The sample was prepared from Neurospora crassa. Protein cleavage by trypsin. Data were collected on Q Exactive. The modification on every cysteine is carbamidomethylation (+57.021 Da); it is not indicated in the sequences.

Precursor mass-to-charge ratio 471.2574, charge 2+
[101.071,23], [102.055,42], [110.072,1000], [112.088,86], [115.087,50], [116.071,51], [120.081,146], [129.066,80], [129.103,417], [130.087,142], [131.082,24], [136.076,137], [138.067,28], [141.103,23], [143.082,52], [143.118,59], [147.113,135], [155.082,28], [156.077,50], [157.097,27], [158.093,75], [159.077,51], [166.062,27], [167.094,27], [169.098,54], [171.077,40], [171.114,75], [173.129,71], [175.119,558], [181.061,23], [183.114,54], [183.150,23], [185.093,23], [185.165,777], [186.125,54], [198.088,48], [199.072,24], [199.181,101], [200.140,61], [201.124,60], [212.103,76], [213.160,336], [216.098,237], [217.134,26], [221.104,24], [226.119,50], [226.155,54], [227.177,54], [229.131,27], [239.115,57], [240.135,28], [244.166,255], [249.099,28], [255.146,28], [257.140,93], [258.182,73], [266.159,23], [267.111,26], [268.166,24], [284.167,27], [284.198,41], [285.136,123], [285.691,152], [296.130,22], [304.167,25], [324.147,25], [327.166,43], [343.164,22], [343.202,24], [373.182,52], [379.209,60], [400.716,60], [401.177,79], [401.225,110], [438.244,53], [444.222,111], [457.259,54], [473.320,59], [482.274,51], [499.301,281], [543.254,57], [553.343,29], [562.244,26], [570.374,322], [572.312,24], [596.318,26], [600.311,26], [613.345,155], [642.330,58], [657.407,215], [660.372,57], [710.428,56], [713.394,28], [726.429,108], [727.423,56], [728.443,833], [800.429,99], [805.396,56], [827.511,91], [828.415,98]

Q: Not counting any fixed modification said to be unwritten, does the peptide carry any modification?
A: None.

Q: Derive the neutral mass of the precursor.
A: Taking the proton mass 1.00728 off the m/z and then multiplying by 2 gives 940.500 Da.

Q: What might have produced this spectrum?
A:
#1 TNINPNIR (90%)

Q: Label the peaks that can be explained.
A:
175.119 → y1
499.301 → y4
613.345 → y5
726.429 → y6
216.098 → b2
158.093 → y1-NH3
482.274 → y4-NH3
596.318 → y5-NH3
198.088 → b2-H2O
199.072 → b2-NH3
112.088 → imm. R-NH3

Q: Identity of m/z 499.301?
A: For m/z 499.301, the assignment is y4: the last 4 residues (PNIR), charge 1+.

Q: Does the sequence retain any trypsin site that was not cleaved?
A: No, none.

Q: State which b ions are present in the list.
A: b2.

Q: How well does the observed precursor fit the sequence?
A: Theoretical m/z 471.2618; mass error -9.3 ppm.